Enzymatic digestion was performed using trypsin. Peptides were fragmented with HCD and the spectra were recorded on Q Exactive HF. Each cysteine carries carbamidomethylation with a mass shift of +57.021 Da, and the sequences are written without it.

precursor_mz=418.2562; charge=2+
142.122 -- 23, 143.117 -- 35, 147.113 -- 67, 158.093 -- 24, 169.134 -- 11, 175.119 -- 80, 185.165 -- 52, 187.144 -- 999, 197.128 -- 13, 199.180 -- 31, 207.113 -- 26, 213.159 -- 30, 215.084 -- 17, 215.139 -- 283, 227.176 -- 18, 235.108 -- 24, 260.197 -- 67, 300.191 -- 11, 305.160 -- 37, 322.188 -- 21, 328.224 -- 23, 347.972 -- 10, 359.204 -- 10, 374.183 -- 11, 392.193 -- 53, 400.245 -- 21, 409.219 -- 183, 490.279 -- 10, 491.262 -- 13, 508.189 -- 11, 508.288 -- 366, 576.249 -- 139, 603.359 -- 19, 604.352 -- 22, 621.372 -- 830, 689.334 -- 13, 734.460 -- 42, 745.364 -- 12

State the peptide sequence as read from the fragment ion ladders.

The precursor's neutral mass is 834.498 Da, given m/z 418.2562 and charge 2+.

Reading the y ions from the C-terminus, with water plus a proton (19.018) as the start:
y1 175.119: +156.101 = R
y2 322.188: +147.069 = F
y3 409.219: +87.031 = S
y4 508.288: +99.069 = V
y5 621.372: +113.084 = L/I
y6 734.460: +113.088 = L/I
Subtracting the last y ion from MH+: 101.05 = T

b-ion ladder, read starting at the N-terminus, from a single proton (1.007):
b2 215.139: +214.132 = a gap, perhaps L/I + T
b3 328.224: +113.085 = L/I

The match is TLLVSFR (calculated mass 834.496 Da). These steps cannot tell L from I.

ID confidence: 99%
Fragment ions: {"175.119": "y1+", "322.188": "y2+", "409.219": "y3+", "508.288": "y4+", "621.372": "y5+", "734.460": "y6+", "215.139": "b2+", "328.224": "b3+", "158.093": "y1-NH3+", "305.160": "y2-NH3+", "392.193": "y3-NH3+", "490.279": "y4-H2O+", "491.262": "y4-NH3+", "603.359": "y5-H2O+", "604.352": "y5-NH3+", "197.128": "b2-H2O+", "187.144": "a2+", "185.165": "int. LV-CO", "199.180": "int. LL-CO", "207.113": "int. SF-CO", "213.159": "int. LV", "227.176": "int. LL", "235.108": "int. SF", "300.191": "int. LVS"}